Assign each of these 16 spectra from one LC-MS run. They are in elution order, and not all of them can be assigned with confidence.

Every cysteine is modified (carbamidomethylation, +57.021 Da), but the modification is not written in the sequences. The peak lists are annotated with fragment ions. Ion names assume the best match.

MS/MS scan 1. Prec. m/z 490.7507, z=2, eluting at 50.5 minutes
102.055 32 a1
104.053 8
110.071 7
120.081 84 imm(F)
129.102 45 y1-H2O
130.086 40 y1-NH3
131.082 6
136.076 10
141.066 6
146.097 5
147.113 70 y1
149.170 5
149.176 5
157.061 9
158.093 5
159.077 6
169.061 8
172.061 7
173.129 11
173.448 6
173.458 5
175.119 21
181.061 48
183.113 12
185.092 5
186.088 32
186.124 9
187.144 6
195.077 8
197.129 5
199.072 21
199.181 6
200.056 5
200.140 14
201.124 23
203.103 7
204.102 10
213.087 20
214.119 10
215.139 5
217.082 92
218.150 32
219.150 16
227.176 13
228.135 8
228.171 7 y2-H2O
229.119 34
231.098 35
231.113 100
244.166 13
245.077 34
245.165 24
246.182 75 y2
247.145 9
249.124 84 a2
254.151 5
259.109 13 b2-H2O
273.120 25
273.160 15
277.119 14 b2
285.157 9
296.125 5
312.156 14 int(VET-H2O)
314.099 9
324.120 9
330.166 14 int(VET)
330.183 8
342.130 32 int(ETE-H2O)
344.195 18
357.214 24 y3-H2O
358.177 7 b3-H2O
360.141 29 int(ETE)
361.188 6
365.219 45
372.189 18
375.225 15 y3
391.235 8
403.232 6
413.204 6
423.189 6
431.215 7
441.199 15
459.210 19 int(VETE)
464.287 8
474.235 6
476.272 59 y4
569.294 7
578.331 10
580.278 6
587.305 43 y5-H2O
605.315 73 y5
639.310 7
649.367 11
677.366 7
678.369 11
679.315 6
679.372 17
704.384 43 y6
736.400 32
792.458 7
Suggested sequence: EFVETEVK
Confidence in the match: near certain, 99%
Molecular formula: C44H69N9O16 | Calculated mass: 979.4862 Da | Protein: Rubredoxin (bcd, D5RDA0) | Species: Fusobacterium nucleatum

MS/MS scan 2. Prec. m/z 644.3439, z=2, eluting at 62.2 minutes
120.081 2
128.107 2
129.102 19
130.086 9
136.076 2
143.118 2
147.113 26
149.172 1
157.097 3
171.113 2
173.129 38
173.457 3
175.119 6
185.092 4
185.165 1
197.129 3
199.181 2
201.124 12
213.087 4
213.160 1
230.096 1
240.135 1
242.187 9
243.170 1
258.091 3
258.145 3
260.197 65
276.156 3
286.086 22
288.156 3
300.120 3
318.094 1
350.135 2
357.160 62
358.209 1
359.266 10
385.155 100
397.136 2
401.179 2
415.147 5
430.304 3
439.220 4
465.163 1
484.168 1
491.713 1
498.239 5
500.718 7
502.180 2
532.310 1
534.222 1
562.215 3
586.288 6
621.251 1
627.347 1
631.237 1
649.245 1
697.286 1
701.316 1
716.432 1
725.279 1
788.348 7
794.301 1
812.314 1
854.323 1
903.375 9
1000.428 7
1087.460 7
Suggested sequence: none found

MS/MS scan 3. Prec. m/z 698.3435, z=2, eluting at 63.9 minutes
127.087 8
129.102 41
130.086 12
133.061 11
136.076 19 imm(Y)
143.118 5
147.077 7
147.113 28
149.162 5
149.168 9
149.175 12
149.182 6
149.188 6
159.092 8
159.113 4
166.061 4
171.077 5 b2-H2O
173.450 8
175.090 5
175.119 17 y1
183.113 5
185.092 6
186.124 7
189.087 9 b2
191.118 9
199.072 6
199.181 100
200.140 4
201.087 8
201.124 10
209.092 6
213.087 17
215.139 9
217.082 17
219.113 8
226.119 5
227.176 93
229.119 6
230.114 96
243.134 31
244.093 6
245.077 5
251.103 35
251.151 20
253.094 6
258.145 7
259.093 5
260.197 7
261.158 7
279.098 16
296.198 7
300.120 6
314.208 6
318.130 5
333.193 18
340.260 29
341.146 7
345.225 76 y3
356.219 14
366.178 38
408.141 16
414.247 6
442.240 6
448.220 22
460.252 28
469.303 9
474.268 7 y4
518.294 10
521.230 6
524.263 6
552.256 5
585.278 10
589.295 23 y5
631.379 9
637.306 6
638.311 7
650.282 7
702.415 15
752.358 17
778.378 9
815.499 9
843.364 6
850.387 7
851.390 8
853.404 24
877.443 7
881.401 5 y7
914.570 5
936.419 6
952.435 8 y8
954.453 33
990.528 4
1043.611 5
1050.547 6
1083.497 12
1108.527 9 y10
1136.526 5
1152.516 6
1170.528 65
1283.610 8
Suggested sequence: TSVGVAYEN[Deamidated]ELGR
Confidence in the match: very likely, 85%
Molecular formula: C59H94N16O23 | Calculated mass: 1394.6678 Da | Protein: Outer membrane autotransporter barrel domain protein (HMPREF0397_0489, D5RBA4) | Species: Fusobacterium nucleatum

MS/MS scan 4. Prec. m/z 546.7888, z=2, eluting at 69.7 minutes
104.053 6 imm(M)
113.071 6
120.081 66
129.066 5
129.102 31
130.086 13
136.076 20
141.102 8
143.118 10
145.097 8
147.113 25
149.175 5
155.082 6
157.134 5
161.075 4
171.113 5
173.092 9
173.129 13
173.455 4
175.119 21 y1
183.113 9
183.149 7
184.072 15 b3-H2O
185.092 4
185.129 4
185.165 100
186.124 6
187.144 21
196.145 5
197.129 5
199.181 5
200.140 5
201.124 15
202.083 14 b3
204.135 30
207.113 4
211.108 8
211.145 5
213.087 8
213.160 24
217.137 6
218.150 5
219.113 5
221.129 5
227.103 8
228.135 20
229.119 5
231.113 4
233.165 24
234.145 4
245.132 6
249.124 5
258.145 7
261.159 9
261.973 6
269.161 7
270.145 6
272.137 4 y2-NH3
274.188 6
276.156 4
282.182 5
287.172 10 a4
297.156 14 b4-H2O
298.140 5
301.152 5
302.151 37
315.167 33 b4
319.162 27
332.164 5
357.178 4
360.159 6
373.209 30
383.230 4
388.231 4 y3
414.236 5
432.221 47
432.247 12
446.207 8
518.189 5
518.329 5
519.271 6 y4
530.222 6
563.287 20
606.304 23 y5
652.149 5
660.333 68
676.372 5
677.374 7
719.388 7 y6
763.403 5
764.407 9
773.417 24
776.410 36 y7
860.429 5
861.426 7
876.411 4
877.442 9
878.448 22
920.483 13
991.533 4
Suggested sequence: GSGLGLSMVNR with an M+2 precursor
Confidence in the match: very likely, 90%
Molecular formula: C44H79N15O15S | Calculated mass: 1089.5601 Da | Protein: histidine kinase (HMPREF0397_0230, D5RAJ5) | Species: Fusobacterium nucleatum

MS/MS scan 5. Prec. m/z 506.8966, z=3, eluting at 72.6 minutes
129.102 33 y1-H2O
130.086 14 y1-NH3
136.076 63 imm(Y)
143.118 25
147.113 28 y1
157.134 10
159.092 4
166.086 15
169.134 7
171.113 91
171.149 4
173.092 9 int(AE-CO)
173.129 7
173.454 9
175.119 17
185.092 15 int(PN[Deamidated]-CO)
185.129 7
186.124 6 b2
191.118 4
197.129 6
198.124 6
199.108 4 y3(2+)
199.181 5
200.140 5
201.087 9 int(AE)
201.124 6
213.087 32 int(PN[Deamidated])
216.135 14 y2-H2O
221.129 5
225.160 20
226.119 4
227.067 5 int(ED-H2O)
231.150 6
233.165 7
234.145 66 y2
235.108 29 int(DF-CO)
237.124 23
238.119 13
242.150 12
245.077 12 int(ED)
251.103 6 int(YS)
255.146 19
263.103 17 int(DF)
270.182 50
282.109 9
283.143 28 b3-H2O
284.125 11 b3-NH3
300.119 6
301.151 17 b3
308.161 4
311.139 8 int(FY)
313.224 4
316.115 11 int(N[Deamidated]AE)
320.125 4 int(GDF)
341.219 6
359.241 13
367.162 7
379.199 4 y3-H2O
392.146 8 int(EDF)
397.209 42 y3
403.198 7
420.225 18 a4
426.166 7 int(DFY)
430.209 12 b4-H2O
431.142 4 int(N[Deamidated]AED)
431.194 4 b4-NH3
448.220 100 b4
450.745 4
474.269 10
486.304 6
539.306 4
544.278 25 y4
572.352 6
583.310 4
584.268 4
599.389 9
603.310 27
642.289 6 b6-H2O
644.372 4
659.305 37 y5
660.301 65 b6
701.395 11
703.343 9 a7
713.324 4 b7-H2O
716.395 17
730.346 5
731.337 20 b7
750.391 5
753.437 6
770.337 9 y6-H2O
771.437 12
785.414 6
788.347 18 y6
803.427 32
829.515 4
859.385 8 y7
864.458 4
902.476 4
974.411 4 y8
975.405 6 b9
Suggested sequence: KGDFPN[Deamidated]AEDFYSK
Confidence in the match: near certain, 99%
Molecular formula: C69H95N15O24 | Calculated mass: 1517.6674 Da | Protein: UDP-4-keto-6-deoxy-N-acetylglucosamine 4-aminotransferase (pseC, D5RFF7) | Species: Fusobacterium nucleatum

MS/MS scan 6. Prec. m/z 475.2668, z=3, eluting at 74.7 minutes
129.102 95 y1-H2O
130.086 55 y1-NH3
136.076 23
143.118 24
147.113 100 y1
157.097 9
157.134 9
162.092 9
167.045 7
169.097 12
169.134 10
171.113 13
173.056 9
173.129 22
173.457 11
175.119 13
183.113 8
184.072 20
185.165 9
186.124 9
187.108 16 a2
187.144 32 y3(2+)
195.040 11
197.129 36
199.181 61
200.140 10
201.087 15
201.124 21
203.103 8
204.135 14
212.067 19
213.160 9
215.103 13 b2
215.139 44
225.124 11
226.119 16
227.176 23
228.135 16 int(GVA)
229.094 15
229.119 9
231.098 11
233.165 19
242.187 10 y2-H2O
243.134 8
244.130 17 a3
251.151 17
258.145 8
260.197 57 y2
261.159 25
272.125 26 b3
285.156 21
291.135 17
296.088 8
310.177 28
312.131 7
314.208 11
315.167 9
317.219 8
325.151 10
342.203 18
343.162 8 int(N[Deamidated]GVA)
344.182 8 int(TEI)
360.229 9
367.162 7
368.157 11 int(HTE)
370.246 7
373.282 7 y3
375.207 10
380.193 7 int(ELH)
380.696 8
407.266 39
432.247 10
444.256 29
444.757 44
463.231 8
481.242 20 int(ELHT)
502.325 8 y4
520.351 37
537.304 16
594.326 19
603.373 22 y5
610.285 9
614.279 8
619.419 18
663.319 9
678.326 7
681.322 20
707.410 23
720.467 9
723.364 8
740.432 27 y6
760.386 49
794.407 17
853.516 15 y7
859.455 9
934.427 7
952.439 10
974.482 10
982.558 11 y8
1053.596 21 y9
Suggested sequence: VN[Deamidated]GVAELHTEILK
Confidence in the match: very likely, 90%
Molecular formula: C63H106N16O21 | Calculated mass: 1422.7718 Da | Protein: Alpha-1,4 glucan phosphorylase (glgP, D5RDL7) | Species: Fusobacterium nucleatum

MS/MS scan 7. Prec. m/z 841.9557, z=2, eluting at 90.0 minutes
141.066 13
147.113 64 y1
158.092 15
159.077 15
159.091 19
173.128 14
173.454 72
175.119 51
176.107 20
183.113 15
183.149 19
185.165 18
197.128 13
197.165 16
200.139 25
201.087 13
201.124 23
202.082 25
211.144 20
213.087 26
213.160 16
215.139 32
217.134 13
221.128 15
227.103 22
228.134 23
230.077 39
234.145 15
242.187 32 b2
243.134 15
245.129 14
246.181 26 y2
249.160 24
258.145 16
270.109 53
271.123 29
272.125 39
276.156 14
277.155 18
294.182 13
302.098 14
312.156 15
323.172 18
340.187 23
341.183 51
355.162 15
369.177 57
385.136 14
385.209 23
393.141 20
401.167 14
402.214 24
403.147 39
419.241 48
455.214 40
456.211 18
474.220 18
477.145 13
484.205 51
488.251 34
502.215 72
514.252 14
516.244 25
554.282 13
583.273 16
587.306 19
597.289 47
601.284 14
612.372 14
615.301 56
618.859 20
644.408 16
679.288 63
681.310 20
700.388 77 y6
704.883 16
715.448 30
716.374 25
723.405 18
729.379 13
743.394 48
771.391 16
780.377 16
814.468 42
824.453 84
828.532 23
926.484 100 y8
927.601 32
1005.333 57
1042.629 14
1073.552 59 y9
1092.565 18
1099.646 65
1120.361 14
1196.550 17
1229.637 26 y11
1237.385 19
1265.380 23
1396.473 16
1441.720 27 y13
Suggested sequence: KIPN[Deamidated]GVFPEPLEDVK
Confidence in the match: toss-up, 45%

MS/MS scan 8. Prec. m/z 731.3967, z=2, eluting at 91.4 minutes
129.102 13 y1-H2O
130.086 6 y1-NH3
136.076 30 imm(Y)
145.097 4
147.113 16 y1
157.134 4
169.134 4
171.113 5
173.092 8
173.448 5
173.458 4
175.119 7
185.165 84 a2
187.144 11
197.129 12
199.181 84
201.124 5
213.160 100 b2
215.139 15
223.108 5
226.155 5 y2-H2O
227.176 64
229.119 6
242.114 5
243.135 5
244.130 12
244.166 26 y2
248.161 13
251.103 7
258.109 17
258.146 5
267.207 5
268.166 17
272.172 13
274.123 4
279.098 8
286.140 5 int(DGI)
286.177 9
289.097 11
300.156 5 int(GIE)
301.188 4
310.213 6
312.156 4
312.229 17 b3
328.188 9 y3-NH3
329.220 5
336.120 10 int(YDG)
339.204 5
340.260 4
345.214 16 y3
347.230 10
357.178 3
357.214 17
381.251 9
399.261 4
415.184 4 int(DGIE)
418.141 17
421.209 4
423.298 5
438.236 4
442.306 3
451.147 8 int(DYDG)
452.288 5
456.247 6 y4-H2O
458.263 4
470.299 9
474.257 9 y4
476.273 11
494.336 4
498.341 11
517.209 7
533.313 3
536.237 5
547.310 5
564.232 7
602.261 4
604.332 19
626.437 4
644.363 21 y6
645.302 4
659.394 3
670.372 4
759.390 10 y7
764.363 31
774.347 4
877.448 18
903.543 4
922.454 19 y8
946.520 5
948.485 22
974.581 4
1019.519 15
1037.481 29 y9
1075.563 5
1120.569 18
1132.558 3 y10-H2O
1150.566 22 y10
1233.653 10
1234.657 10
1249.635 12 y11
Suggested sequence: VLVLDYDGIETPK
Confidence in the match: near certain, 99%
Molecular formula: C67H108N14O22 | Calculated mass: 1460.7763 Da | Protein: Large ribosomal subunit protein uL4 (rplD, Q8RIF6) | Species: Fusobacterium nucleatum

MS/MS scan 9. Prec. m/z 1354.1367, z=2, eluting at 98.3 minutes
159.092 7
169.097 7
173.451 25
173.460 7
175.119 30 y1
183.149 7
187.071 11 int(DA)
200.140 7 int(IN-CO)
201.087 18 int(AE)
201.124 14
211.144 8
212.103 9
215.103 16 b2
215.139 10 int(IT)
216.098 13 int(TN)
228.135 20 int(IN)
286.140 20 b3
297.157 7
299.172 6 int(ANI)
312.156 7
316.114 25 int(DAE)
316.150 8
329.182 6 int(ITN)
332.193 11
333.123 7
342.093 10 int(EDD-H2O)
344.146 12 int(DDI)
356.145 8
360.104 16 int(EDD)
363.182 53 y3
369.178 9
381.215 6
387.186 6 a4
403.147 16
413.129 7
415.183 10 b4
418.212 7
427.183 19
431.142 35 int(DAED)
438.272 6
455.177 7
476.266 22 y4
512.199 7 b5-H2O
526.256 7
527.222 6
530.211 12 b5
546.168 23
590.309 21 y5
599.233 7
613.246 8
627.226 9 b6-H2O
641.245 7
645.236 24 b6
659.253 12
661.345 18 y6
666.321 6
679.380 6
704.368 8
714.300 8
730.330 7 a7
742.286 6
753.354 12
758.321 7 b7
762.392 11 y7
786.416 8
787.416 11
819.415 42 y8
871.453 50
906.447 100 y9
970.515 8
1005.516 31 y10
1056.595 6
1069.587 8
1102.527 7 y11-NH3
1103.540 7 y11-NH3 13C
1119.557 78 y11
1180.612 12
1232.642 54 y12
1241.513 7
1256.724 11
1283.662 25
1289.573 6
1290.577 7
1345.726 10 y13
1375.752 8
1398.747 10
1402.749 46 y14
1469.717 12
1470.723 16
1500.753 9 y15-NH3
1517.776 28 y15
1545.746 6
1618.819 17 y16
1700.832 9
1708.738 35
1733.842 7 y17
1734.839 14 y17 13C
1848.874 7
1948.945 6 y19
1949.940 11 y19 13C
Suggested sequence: VDAEDDITNDTN[Deamidated]GIINVSGTANIGMR with an M+1 precursor
Confidence in the match: very likely, 90%
Molecular formula: C109H180N32O46S | Calculated mass: 2705.2450 Da | Protein: Autotransporter beta-domain protein (HMPREF0397_1283, D5RDJ8) | Species: Fusobacterium nucleatum

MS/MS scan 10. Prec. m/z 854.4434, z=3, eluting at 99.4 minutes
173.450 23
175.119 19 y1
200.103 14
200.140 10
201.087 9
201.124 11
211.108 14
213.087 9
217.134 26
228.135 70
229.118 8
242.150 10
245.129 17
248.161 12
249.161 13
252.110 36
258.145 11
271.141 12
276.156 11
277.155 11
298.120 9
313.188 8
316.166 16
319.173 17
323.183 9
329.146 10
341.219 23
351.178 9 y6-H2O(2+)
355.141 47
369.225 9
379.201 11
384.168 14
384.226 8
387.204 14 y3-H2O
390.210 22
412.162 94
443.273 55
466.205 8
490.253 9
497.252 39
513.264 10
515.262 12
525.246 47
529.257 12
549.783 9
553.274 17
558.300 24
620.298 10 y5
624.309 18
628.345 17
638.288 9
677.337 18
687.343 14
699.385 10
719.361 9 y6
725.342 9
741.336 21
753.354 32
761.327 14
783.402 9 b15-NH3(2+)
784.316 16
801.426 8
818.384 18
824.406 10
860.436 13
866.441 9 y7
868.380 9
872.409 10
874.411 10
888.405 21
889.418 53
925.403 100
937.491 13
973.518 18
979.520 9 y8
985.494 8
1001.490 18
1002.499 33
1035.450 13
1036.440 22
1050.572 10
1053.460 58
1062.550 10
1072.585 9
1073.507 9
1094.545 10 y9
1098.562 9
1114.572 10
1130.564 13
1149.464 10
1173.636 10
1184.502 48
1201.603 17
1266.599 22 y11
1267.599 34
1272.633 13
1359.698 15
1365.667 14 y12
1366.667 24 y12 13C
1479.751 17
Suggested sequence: LTQ[Deamidated]AIGDRVQIVGDDLFVTNTER
Confidence in the match: long shot, 30%
Other possibilities: LTQAIGDRVQ[Deamidated]IVGDDLFVTNTER - long shot, 25%; LTQAIGDRVQIVGDDLFVTNTER with an M+1 precursor - long shot, 10%
The extra dalton could be deamidation or an isotope peak.

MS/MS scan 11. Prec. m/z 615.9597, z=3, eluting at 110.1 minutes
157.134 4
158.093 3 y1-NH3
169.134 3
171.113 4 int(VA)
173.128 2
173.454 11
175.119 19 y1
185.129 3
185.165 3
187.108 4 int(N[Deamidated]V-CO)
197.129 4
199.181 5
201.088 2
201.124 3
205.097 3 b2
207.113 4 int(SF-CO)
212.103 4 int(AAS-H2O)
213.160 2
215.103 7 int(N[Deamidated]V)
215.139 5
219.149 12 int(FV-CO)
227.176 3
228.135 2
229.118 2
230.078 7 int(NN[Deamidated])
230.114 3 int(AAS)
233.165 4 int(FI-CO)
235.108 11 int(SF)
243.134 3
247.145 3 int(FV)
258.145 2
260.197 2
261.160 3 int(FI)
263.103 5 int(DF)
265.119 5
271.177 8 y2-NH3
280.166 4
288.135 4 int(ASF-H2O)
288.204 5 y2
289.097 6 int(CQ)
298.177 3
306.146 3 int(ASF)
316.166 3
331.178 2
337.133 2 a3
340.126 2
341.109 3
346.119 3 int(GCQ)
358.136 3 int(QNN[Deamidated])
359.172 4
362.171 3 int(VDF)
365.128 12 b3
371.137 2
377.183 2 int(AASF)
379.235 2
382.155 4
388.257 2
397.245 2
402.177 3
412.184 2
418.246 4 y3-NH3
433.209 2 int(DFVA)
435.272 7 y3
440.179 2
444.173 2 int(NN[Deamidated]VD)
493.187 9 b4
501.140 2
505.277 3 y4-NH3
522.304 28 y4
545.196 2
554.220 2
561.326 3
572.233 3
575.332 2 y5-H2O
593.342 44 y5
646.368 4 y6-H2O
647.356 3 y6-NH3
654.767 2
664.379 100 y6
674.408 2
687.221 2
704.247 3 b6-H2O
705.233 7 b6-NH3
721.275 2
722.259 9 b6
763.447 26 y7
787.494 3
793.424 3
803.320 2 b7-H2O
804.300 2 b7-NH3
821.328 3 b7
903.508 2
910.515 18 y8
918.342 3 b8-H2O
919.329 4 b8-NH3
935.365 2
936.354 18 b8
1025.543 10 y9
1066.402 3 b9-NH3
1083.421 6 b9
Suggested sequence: FGCQNN[Deamidated]VDFVAASFIR
Confidence in the match: toss-up, 55%
Other possibilities: FGCQN[Deamidated]NVDFVAASFIR - toss-up, 45%
Same sequence; the site is what is uncertain.
Protein: Pyruvate kinase (pyk, D5RFQ4) | Species: Fusobacterium nucleatum

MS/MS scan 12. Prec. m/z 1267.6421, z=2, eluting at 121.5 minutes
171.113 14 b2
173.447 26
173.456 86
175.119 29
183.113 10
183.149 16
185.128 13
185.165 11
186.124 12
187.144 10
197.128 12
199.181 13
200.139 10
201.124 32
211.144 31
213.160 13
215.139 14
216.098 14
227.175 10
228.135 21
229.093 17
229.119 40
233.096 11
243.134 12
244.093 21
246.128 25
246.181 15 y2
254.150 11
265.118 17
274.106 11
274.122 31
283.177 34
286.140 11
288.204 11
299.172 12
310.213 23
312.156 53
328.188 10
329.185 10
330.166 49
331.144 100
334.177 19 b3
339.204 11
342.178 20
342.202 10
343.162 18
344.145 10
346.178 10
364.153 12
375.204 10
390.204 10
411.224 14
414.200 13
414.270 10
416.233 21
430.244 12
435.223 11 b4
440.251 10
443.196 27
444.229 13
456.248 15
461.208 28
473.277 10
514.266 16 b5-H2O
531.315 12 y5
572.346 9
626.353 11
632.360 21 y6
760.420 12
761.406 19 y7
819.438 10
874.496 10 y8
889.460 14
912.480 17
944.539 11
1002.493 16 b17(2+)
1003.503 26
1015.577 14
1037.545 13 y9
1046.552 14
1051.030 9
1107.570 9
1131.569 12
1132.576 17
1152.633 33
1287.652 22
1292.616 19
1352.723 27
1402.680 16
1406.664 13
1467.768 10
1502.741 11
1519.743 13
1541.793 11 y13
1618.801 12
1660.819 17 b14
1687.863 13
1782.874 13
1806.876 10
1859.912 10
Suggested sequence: GLYTPGKFEFLEN[Deamidated]YLETGDLVK
Confidence in the match: very likely, 85%
Molecular formula: C119H176N24O37 | Calculated mass: 2533.2628 Da | Protein: Penicillin-binding protein, 1A family (HMPREF0397_2079, D5RFU4) | Species: Fusobacterium nucleatum
Apparently also in the isolation window: CLGIPLVYVLNCSGVKLDEQEK (2+), giving b2 274.122, b3 331.144, b4 444.229, y7 889.460, y11 1292.616, y12 1406.664, y13 1519.743

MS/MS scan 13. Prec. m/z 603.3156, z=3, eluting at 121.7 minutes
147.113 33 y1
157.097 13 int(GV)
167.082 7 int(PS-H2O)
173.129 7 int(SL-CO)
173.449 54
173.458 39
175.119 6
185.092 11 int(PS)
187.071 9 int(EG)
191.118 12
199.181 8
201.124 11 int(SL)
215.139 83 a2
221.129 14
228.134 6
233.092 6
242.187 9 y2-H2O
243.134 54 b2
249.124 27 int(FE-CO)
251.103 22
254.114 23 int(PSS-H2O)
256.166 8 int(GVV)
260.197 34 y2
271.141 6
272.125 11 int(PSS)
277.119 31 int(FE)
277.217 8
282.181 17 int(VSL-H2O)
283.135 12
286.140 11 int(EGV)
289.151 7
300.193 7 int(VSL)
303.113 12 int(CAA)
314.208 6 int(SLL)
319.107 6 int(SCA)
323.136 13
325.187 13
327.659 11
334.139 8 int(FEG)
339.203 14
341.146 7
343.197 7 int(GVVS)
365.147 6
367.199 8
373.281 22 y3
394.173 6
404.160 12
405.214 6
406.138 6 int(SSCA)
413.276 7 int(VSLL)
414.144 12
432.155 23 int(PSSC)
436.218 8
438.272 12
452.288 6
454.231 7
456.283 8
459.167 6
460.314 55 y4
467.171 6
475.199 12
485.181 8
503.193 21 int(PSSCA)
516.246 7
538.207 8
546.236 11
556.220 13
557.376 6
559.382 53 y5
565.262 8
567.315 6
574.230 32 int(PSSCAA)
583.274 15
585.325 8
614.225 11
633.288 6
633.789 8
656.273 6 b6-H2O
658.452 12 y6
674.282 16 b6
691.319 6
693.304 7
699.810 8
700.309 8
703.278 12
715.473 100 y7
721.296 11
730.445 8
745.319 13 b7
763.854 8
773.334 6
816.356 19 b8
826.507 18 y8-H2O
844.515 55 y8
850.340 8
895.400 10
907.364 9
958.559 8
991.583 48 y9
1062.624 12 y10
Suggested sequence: IEPSSCAAFEGVVSLLK with an M+1 precursor
Confidence in the match: near certain, 99%
Molecular formula: C80H131N19O26S | Calculated mass: 1805.9233 Da | Protein: Probable D-serine dehydratase (dsdA, Q8RFX6) | Species: Fusobacterium nucleatum

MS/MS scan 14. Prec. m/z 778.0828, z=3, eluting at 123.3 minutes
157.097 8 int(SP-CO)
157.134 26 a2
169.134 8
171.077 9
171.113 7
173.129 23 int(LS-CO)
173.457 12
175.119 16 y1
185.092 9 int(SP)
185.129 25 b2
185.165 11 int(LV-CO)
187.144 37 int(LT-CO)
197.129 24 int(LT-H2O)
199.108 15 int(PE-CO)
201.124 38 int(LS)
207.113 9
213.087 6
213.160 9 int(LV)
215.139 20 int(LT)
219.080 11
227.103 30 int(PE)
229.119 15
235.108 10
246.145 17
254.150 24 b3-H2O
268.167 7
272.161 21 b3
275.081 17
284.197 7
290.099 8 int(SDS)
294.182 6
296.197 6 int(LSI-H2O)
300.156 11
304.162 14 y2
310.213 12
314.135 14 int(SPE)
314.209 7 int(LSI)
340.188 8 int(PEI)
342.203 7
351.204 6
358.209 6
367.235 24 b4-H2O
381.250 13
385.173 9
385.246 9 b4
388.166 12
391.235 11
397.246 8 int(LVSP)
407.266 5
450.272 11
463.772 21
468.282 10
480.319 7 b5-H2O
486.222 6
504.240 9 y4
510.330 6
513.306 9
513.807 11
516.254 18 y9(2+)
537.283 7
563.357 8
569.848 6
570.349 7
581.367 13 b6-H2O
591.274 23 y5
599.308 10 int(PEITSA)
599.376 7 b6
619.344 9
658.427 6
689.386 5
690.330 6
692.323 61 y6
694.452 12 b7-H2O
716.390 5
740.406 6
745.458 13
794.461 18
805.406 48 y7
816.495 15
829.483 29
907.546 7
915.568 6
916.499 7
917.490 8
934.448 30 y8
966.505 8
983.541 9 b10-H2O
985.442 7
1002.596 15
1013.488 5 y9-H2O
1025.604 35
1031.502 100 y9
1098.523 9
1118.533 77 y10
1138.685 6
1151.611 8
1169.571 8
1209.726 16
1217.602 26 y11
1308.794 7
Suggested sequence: ALSILTISDSLVSPEITSAEER with an M+1 precursor
Confidence in the match: near certain, 99%
Molecular formula: C100H171N25O38 | Calculated mass: 2330.2217 Da | Protein: Uridine phosphorylase (deoD, D5RD99) | Species: Fusobacterium nucleatum

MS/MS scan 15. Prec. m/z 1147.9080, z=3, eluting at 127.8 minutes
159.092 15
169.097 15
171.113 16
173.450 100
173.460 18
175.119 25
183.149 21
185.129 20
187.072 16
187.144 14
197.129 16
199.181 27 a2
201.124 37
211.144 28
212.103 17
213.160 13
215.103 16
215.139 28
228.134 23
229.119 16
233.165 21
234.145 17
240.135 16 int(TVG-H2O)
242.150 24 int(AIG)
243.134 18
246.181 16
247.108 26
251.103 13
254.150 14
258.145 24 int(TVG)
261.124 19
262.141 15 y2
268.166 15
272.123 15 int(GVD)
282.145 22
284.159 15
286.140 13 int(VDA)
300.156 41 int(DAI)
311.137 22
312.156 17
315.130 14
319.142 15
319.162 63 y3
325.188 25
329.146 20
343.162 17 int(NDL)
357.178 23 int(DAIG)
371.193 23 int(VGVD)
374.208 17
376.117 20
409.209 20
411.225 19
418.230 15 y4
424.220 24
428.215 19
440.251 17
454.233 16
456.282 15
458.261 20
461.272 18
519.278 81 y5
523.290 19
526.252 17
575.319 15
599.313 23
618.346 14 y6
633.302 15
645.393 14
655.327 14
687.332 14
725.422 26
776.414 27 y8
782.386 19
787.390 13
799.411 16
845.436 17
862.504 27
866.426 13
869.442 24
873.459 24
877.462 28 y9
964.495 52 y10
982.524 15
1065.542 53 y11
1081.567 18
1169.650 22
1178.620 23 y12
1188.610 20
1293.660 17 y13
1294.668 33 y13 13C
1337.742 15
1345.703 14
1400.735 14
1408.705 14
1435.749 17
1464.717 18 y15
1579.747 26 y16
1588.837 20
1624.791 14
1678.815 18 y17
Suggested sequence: LINNM[Oxidation]NVTVGVDAIGAYVDGNDLTSTGTVTVGDK with an M+2 precursor
Confidence in the match: likely, 80%

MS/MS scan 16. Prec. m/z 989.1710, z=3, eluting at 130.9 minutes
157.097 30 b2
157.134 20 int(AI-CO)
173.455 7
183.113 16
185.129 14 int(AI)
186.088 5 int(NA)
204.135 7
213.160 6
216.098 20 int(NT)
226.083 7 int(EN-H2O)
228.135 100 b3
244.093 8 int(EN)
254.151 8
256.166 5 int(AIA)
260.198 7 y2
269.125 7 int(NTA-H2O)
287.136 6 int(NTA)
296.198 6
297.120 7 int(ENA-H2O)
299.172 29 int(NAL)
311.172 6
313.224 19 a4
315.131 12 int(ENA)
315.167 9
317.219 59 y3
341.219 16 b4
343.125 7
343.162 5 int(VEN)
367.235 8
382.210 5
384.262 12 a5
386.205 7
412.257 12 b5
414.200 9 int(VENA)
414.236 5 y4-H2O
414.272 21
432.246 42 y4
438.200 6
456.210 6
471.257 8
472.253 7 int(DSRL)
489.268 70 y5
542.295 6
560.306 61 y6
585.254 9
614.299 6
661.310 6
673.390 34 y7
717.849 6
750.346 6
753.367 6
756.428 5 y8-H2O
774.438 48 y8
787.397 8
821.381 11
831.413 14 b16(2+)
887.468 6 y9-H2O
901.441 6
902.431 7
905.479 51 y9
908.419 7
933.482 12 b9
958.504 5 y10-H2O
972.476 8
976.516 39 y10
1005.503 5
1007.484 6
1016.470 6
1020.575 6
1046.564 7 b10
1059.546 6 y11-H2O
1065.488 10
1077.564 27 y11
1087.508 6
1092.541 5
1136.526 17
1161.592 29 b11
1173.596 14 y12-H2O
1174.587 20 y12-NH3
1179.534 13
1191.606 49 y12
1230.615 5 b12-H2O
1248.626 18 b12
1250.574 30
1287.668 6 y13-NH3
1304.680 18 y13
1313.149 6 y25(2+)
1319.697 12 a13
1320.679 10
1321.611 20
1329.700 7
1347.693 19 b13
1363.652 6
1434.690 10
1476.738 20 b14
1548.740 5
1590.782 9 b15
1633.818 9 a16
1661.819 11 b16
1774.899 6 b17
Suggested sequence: GVAIAYDSRLDSVENALNTAMTLAGN[Deamidated]GIK
Confidence in the match: toss-up, 50%
Other possibilities: GVAIAYDSRLDSVENAINTAMTLAGN[Deamidated]GIK - toss-up, 50%
These differ only by I and L, which have the same mass.

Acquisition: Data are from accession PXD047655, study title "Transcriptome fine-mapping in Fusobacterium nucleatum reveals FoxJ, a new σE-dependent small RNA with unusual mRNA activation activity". The biological source of the sample is Fusobacterium nucleatum subsp. nucleatum ATCC 23726. Recorded for this sample: strain: ATCC 23726; material: cells; genome: NZ_CP028109.1. Protease for the digest: trypsin. Run on Orbitrap Fusion, fragmented with HCD.